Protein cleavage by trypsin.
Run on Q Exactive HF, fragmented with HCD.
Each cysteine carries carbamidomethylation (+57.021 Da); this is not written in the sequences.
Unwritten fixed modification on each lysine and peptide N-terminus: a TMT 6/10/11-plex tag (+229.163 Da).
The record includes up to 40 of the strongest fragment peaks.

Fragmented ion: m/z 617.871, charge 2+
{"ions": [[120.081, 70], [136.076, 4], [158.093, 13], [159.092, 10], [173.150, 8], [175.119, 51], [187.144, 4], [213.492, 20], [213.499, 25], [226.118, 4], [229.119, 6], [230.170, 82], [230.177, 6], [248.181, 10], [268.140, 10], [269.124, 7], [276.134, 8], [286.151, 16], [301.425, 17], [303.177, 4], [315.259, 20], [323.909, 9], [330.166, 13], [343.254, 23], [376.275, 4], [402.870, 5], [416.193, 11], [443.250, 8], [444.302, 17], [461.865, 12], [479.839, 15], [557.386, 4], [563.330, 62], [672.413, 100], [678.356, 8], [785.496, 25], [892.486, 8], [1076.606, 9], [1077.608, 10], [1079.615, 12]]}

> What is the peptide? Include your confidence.
1. LTLDLFQR 99%

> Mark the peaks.
| m/z | ion |
|---|---|
| 175.119 | y1 |
| 303.177 | y2 |
| 563.330 | y4 |
| 678.356 | y5 |
| 892.486 | y7 |
| 343.254 | b1 |
| 444.302 | b2 |
| 557.386 | b3 |
| 672.413 | b4 |
| 785.496 | b5 |
| 158.093 | y1-NH3 |
| 286.151 | y2-NH3 |
| 315.259 | a1 |
| 229.119 | int. LD |
| 276.134 | int. FQ |
| 330.166 | int. TLD |
| 443.250 | int. TLDL |
| 120.081 | immonium F |
| 230.170 | whole tag |